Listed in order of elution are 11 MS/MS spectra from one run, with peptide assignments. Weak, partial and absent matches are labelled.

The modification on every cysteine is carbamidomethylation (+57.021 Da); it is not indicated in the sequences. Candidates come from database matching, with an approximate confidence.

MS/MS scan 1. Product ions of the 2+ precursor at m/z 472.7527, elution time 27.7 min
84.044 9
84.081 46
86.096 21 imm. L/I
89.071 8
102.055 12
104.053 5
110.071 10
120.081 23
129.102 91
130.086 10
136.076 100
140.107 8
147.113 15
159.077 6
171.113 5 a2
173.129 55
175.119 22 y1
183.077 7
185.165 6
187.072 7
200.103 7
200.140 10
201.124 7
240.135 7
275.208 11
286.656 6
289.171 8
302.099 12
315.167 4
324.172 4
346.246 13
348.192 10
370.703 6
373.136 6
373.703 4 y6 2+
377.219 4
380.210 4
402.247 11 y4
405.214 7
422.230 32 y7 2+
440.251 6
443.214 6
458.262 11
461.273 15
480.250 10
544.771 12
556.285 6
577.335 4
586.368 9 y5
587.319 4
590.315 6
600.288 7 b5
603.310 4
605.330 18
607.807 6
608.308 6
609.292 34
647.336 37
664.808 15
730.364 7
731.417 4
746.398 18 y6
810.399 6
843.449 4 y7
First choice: TPCK[Propionyl]GGIR (confidence 0.40)

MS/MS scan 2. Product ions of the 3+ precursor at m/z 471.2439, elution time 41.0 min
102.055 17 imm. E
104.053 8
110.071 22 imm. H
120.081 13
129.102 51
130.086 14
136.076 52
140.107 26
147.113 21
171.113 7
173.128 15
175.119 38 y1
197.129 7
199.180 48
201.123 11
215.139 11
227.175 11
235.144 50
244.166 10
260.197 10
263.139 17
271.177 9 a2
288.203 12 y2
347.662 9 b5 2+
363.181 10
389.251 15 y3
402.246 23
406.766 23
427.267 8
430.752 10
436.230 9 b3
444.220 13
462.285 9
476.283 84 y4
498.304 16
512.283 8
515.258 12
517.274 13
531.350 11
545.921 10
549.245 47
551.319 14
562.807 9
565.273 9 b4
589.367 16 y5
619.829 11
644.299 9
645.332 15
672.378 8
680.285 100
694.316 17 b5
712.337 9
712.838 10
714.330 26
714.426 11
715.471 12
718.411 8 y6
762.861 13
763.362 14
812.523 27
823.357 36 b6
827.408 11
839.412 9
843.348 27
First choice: K[Propionyl]NHEEEISTLR (confidence 0.70)

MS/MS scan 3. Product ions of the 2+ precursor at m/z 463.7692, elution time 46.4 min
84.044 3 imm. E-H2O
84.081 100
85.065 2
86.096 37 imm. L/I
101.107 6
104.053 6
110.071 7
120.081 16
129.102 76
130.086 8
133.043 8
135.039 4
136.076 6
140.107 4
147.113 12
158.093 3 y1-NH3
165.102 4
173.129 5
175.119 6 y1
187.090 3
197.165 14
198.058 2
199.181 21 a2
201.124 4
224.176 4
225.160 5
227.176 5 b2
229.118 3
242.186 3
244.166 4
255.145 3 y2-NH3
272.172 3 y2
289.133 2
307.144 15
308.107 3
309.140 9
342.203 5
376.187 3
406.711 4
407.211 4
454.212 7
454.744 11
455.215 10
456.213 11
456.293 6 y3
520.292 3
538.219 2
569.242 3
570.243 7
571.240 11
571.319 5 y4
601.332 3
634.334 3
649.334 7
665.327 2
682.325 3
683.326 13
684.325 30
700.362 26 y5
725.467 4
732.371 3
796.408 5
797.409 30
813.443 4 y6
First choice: LIEDK[Propionyl]PR (confidence 0.75)

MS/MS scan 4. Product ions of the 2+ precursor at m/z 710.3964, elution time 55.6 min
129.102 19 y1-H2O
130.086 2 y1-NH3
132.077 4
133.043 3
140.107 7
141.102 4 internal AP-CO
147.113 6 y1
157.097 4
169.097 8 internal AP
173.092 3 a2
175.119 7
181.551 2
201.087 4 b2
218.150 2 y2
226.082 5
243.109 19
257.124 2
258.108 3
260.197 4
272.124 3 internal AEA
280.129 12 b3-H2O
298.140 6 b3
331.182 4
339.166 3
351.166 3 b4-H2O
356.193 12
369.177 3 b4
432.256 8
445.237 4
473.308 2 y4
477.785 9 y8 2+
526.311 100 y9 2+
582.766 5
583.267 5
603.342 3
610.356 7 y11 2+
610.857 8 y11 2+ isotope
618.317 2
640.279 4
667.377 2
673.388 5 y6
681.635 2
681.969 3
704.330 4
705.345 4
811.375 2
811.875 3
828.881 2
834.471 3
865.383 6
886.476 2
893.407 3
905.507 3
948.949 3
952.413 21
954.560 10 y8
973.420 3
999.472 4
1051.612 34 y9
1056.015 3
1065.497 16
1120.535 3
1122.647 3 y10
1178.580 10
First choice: EAPAPPK[Propionyl]AEAK[Propionyl]AK (confidence 0.90)
Formula: C64H106N16O20 | Taxon: Homo sapiens

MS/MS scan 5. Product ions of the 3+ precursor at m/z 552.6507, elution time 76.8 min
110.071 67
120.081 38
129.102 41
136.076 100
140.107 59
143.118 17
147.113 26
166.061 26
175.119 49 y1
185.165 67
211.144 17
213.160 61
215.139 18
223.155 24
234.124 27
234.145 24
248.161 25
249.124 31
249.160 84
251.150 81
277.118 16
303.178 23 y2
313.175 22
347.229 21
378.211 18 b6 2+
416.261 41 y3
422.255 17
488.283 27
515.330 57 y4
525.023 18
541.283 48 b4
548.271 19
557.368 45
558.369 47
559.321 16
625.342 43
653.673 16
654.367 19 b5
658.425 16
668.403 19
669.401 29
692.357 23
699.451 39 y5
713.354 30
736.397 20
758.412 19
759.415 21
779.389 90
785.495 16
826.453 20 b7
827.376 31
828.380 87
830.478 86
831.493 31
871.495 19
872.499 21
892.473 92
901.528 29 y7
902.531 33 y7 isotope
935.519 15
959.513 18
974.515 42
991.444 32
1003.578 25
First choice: RQQQLTAMK[Propionyl]VIQR (confidence 0.45); else RQQQLTAMK[Propionyl]VLQR (confidence 0.45)
The I/L forms fit the peaks equally well.

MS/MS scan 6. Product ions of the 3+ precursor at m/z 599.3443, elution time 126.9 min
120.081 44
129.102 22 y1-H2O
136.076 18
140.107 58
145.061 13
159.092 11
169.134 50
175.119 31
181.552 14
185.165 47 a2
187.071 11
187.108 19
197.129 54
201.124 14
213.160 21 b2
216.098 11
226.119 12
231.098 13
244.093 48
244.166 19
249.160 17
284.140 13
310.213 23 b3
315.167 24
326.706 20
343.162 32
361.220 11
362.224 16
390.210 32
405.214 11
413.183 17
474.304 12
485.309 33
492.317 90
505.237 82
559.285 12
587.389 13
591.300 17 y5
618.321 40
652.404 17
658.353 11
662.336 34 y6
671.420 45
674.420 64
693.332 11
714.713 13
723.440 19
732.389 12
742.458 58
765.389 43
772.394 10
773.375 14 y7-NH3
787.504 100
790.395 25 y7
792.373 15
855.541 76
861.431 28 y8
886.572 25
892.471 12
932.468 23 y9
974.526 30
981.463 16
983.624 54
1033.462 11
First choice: LVPVLSAK[Propionyl]AAQASDLEK (confidence 0.40)

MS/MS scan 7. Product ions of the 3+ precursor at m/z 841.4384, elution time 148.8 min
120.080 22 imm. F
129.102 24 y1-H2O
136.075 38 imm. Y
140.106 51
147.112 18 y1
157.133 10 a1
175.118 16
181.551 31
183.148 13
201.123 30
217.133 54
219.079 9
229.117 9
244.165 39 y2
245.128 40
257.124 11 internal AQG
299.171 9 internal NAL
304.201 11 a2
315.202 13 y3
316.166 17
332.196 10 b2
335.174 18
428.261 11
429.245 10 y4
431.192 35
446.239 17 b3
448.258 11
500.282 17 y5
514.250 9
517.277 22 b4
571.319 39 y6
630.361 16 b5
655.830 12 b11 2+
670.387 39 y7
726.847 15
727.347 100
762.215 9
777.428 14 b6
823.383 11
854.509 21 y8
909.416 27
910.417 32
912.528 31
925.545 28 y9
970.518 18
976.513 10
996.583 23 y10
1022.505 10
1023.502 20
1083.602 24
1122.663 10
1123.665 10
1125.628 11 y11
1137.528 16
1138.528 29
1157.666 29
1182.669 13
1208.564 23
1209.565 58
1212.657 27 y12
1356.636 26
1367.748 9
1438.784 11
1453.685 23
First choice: K[Propionyl]FNALFAQGNYSEAAK[Propionyl]VAANAPK (confidence 0.90)
Formula: C115H176N30O34 | Taxon: Homo sapiens

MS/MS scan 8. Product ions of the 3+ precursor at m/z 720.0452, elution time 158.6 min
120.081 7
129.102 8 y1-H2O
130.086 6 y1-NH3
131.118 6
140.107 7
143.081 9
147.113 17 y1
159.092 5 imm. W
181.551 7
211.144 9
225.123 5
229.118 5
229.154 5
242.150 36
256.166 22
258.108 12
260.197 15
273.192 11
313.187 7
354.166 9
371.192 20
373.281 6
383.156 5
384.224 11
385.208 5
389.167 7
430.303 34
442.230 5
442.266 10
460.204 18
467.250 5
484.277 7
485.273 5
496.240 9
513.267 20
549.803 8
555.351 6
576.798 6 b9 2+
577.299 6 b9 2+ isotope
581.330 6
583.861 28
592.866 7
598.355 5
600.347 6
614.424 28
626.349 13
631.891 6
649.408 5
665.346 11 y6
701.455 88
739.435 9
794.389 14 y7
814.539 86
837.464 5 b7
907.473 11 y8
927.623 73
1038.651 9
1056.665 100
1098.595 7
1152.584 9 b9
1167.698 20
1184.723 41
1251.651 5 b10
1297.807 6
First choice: LTGLHK[Propionyl]MWEVLESTTQTK (confidence 0.30)

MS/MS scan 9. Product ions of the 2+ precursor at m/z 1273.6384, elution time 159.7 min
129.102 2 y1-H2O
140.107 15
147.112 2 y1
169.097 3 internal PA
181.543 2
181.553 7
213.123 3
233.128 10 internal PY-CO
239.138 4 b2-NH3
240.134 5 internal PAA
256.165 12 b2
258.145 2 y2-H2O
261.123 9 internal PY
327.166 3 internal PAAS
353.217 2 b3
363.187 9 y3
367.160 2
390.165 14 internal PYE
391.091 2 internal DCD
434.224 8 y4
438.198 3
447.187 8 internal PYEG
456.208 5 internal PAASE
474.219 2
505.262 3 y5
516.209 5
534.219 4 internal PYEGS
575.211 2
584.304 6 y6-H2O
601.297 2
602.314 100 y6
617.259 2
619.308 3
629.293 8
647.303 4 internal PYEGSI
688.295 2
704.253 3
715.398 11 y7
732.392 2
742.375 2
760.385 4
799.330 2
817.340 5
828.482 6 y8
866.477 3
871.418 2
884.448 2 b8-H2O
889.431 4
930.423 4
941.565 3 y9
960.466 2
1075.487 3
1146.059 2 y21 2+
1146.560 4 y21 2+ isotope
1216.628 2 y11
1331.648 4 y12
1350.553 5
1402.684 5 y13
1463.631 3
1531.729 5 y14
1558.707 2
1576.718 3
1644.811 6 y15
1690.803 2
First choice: AK[Propionyl]PYEGSILEADCDILIPAASEK (confidence 0.90)
Formula: C112H180N26O39S | Taxon: Homo sapiens

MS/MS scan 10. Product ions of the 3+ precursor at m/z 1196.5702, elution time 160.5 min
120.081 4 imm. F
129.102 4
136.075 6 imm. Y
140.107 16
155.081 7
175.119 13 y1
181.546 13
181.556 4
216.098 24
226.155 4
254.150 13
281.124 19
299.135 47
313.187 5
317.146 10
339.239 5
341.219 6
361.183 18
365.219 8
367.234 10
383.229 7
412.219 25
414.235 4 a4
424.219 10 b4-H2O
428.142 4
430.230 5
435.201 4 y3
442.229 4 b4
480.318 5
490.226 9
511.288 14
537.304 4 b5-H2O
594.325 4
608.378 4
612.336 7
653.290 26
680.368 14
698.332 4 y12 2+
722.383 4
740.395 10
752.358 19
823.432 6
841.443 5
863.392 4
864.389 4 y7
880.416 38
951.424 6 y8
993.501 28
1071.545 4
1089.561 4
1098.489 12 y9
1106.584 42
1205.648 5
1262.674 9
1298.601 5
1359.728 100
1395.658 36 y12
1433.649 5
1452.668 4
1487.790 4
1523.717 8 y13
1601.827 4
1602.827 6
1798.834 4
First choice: EGAK[Propionyl]LECGGGPWGNKGYFVQPTVFSNVTDEMR via the M+1 peak (confidence 0.30); else EGAK[Propionyl]LECGGGPWGN[Deamidated]KGYFVQPTVFSNVTDEMR (confidence 0.05)
Either deamidation, or the instrument picked a heavier isotope.

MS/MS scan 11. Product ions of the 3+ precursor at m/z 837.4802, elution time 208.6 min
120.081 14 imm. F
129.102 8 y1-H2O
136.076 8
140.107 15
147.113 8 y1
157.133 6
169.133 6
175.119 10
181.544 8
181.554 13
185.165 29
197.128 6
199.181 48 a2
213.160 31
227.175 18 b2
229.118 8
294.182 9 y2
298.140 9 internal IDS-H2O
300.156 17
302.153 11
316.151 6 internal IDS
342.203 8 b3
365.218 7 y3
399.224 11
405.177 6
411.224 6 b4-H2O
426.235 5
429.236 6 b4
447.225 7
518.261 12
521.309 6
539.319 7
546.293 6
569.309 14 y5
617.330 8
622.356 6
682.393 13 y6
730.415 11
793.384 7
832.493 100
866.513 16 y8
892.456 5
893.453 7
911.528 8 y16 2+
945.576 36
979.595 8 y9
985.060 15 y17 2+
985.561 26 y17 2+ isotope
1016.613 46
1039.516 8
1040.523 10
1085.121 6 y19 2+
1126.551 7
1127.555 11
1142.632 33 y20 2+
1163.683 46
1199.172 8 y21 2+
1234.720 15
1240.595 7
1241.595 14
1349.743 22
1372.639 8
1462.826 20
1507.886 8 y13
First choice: IIDSLFNTVTDK[Propionyl]KIAILGFAFK (confidence 0.50); else IIDSLFNTVTDKK[Propionyl]IAILGFAFK (confidence 0.40)
Same sequence; the site is what is uncertain.
Taxon: Homo sapiens

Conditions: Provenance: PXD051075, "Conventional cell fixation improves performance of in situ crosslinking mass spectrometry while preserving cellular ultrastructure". The study covers Escherichia coli and Homo sapiens. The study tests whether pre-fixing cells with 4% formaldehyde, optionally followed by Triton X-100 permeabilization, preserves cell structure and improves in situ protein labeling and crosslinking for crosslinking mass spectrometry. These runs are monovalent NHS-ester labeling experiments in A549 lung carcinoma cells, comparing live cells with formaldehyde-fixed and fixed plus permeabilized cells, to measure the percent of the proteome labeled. Sample details: strain: A549; material: cells; treatment: no fixation; dose: 1 mM labeling reagent; time: 30 min labeling; medium: Ham's F-12K with 10% FBS. The digesting enzyme was trypsin. Instrument: Orbitrap Eclipse, HCD.